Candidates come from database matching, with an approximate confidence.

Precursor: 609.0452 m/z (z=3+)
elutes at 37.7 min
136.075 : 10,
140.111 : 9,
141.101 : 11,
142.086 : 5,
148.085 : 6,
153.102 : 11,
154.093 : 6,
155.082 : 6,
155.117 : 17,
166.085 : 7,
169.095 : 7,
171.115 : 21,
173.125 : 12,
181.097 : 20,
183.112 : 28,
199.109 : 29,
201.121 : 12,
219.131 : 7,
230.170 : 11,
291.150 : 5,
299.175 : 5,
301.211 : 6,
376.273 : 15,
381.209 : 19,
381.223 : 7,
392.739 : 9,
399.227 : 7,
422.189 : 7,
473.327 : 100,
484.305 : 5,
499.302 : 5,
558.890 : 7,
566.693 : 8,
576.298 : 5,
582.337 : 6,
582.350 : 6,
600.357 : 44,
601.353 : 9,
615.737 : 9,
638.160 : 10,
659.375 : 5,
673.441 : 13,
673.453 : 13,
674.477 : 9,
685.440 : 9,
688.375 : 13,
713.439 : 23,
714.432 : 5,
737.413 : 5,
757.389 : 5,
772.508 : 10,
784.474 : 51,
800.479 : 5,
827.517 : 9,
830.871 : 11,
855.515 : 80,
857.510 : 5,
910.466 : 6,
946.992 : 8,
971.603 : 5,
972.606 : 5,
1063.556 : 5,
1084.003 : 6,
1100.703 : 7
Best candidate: [TMT6plex]-APTTIAAPTVTVPK[TMT6plex]
How sure: almost certain
Next best: none close
Mods: a TMT 6/10/11-plex tag on the N-terminus and a TMT 6/10/11-plex tag on K14
Chemical formula: C78[13C]8H147N17[15N]2O23
Theoretical neutral mass: 1824.1126 Da
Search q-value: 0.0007
From protein: DFDF domain-containing protein (HaLaN_15927, A0A699ZC94)
Residues: 26-39
Order not fixed by the main ion series: P8-T9, T11-V12
What each peak is: y(1) 376.273, y(2) 473.327, y(4) 673.441, y(5) 772.508, y(12)²⁺ 714.432, b(1) 301.211, b(3) 499.302, b(4) 600.357, b(5) 713.439, b(6) 784.474, b(7) 855.515, b(4)-H2O 582.350, a(5) 685.440, a(7) 827.517, internal AP-CO 141.101, internal AP 169.095, internal PT-H2O 181.097, internal TV-H2O 183.112, internal PT 199.109, internal TV 201.121, tag ion 230.170

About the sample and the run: Experimental condition: organism: Haematococcus pluvialis; material: extracellular vesicles from culture medium; treatment: high light (350 µmol/m2/s) and sodium acetate (45 mM) stress; extract: exosome protein extraction kit, tryptic peptides; method: TMT labelling, HPLC fractionation, LC-MS/MS. The enzyme used for digestion was trypsin.